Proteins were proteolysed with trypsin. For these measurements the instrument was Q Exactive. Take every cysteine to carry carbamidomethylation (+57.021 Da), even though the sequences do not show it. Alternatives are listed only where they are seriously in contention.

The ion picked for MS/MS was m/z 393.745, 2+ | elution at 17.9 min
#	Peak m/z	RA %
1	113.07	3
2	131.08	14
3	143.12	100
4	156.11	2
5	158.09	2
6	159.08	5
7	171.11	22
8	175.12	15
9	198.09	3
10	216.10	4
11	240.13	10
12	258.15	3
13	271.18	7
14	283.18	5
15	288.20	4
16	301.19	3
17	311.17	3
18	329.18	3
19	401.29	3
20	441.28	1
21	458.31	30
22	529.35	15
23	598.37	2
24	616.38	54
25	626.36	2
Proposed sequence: GLSAGLLR (very strong, 99%)
Theoretical neutral mass: 785.4759 Da
Intensity explained: 96%
Neutral mass: 785.475 Da
Order not fixed by the main ion series: G1-L2
What each peak is: 175.12: y1, 288.20: y2, 401.29: y3, 458.31: y4, 529.35: y5, 616.38: y6, 171.11: b2, 258.15: b3, 329.18: b4, 158.09: y1-NH3, 271.18: y2-NH3, 441.28: y4-NH3, 598.37: y6-H2O, 240.13: b3-H2O, 311.17: b4-H2O, 143.12: a2, 301.19: a4, 131.08: internal SA-CO, 159.08: internal SA, 198.09: internal SAG-H2O, 216.10: internal SAG